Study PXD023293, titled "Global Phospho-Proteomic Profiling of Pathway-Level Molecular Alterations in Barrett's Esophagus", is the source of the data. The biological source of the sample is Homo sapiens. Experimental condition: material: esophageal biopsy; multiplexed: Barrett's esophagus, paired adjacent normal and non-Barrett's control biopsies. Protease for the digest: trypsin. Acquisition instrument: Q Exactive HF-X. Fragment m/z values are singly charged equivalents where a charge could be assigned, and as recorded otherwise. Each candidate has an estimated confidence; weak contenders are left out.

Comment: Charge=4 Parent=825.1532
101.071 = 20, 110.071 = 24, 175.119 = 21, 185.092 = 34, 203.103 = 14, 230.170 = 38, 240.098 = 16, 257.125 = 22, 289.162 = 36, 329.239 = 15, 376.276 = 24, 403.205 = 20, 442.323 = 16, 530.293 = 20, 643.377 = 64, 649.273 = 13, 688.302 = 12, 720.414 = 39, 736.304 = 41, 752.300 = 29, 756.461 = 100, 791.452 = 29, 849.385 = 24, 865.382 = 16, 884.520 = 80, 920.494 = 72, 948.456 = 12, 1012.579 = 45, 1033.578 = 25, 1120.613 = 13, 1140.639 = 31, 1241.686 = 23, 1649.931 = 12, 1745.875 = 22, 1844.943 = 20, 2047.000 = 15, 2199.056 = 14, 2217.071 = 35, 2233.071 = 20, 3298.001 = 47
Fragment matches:
imm. Q 101.071
imm. H 110.071
y1 175.119
tag ion 230.170
y2 289.162
b1 329.239
y3 403.205
b2 442.323
y5 649.273
b4 720.414
y6 736.304
b5 791.452
y7 849.385
b6 920.494
y8 948.456
b7 1033.578
b8 1120.613
b18-H2O 2233.071
Call: (tmt)-VLYDAELSQM(ox)QTHVSDTSVVLSMDNNR
Confidence in the match: 0.98
Modified residues: a TMT 6/10/11-plex tag on the N-terminus and oxidation on M10; Elemental formula: C135[13C]4H226N37[15N]O50S2; Calculated mass: 3296.5856 Da; Intensity explained: 41%; Backbone bonds with an ion: 14 of 26; Protein: Keratin, type II cytoskeletal 4 (KRT4, P19013); Precursor neutral mass: 3296.584 Da; Stretches of unproven order: Y3-D4, Q9-V19, M23-D24